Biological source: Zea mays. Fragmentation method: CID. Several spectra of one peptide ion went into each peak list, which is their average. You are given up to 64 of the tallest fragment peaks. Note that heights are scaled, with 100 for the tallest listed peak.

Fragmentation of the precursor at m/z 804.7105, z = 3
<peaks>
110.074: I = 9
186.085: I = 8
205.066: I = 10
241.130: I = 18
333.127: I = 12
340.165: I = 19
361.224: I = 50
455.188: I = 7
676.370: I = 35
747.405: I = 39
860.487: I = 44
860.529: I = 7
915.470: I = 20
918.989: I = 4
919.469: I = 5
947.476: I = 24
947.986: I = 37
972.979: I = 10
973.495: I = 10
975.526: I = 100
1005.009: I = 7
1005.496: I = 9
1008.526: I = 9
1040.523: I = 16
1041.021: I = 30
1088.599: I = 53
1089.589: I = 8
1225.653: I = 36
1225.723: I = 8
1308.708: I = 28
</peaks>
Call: GAGM[Oxidation]ADGSYTIM[Oxidation]HLDLASLDSVR
P(correct): 99%
Other possibilities: none in contention
PTMs: oxidation on M4 and oxidation on M12 | Bonds covered: 12 of 22
Peak annotations:
361.22 → y3+
676.37 → y6+
747.41 → y7+
860.49 → y8+
975.53 → y9+
1088.60 → y10+
1225.65 → y11+
918.99 → y16++
947.48 → y17++
1005.01 → y18++
1040.52 → y19++
186.09 → b3+
333.13 → b4+
1308.71 → y12-CH4SO+
1008.53 → y19-CH4SO++
340.17 → b5-CH4SO+
455.19 → b6-CH4SO+
205.07 → int. GM[Oxidation]
110.07 → Imm-H
947.99 → y17++ iso1
1005.50 → y18++ iso1
1041.02 → y19++ iso1
1089.59 → y10+ iso1